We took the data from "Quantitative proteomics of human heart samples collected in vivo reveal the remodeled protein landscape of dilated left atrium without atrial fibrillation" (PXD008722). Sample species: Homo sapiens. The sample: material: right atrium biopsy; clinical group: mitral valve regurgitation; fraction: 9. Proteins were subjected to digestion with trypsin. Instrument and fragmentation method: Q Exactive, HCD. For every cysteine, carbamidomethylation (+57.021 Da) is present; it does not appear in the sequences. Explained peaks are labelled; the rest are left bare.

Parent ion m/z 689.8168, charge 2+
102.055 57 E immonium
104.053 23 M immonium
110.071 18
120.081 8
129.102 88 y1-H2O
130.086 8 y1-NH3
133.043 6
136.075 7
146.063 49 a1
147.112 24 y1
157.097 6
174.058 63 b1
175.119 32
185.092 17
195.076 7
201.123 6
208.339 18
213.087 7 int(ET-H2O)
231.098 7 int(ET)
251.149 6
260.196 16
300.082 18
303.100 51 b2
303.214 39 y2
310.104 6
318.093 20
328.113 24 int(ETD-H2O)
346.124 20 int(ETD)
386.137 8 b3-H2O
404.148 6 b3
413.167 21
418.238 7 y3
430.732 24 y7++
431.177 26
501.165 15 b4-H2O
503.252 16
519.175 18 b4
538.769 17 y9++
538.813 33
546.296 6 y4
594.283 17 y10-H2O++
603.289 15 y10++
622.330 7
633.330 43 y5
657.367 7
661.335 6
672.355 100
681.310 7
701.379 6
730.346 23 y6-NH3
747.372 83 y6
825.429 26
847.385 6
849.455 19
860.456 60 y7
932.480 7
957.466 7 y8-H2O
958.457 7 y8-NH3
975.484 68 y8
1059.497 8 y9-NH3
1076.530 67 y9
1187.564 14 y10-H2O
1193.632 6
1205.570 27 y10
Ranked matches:
- [Acetyl]-METDLNSQDRK (99%)
PTMs: acetylation on the N-terminus | Bond coverage: 10 of 10 | Protein: Autophagy-related protein 13 (ATG13, O75143) | Location: 1-11 | Neutral mass: 1377.619 Da